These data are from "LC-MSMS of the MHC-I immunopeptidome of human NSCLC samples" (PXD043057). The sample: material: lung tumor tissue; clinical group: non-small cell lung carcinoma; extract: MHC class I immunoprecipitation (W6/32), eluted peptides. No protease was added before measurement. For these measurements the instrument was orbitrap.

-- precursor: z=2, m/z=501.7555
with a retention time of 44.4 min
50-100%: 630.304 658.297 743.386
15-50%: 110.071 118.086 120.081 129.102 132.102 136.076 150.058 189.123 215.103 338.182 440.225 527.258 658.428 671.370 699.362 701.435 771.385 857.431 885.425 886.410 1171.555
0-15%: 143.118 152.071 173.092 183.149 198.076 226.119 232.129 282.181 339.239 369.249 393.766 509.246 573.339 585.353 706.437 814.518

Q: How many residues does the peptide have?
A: It has 9 residues.

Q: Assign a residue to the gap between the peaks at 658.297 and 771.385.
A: The separation is 113.088, consistent with leucine or isoleucine (L/I) at residue mass 113.084.

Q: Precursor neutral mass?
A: Result 1001.496 Da; calc: (m/z − 1.00728) × 2.

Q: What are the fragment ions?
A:
m/z 118.086: y1
m/z 215.103: y2-NH3
m/z 232.129: y2
m/z 440.225: b4
m/z 509.246: b5-H2O
m/z 527.258: b5
m/z 630.304: a6
m/z 658.297: b6
m/z 743.386: a7
m/z 771.385: b7
m/z 857.431: a8
m/z 885.425: b8

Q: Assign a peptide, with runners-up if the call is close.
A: {"RPADSMLNV": 0.99}